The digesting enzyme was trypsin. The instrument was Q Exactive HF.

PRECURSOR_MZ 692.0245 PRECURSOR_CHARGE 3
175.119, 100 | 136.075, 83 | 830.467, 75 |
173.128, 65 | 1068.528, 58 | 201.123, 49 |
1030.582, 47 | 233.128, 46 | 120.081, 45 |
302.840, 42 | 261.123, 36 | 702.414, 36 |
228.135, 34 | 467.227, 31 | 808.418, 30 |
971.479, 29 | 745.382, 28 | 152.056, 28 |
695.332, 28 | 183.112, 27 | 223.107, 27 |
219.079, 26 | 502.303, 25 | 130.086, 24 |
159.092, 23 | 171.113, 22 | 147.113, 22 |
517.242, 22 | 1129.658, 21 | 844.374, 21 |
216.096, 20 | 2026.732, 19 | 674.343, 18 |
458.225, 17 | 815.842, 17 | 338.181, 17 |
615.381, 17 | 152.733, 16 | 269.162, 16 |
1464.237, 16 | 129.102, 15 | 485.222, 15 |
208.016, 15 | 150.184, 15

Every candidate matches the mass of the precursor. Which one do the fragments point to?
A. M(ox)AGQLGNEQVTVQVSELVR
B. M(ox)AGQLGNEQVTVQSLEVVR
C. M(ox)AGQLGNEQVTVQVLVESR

B
Per candidate, the matched b and y ions number 7 for A, 9 for B and 7 for C.

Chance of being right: 99%
Labelled peaks: 175.119 is y1; 830.467 is y7; 1030.582 is y9; 702.414 is y6; 219.079 is b2; 502.303 is y4; 517.242 is b5; 1129.658 is y10; 458.225 is internal-EQVT; 615.381 is y5